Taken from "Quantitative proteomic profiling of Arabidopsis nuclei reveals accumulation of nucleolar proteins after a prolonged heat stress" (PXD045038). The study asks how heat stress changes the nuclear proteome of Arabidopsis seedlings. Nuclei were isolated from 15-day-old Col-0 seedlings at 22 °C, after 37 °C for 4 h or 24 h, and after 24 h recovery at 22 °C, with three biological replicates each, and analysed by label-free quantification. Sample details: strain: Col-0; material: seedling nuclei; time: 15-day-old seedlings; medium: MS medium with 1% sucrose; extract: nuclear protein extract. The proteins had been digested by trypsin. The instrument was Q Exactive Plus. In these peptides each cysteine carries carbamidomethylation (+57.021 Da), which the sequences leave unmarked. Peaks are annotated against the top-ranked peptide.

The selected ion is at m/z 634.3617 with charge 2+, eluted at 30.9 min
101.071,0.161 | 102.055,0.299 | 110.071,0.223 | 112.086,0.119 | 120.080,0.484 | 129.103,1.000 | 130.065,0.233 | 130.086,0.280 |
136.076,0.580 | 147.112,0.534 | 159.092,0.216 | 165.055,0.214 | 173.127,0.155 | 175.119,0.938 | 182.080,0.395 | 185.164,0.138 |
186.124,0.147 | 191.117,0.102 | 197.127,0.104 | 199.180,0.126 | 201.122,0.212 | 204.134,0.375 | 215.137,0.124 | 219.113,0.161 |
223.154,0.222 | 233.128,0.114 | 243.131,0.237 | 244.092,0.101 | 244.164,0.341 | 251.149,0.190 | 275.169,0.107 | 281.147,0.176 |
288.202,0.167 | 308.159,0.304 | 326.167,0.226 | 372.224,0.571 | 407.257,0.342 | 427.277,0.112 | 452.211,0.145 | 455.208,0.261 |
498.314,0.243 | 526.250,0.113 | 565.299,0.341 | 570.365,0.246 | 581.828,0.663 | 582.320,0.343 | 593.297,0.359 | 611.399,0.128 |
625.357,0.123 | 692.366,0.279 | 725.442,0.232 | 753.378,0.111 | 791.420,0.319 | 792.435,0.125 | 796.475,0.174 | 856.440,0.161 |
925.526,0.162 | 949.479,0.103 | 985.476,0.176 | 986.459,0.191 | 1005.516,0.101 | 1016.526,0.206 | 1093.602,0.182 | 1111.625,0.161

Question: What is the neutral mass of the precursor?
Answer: A neutral mass of 1266.709 Da follows from (m/z − 1.00728) × 2.

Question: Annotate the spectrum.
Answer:
175.119	y1+ +R
407.257	y7++
326.167	b3+ +[Gln->pyro-Glu]-QTI
526.250	b5+ +EA
753.378	b7+ +NL
1093.602	b10+ +ALR
427.277	y3-NH3+
498.314	y4-NH3+
611.399	y5-NH3+
725.442	y6-NH3+
796.475	y7-NH3+
925.526	y8-NH3+
308.159	b3-H2O+
625.357	parent-H2O++
101.071	imm Q
102.055	imm E
112.086	imm R-NH3

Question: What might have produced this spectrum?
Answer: [Gln->pyro-Glu]-QTIEANLALRR (confidence 99%)

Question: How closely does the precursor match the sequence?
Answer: The theoretical value, m/z 634.3595, yields a relative error of +3.5 ppm.

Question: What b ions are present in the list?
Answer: b3, b5, b7 and b10.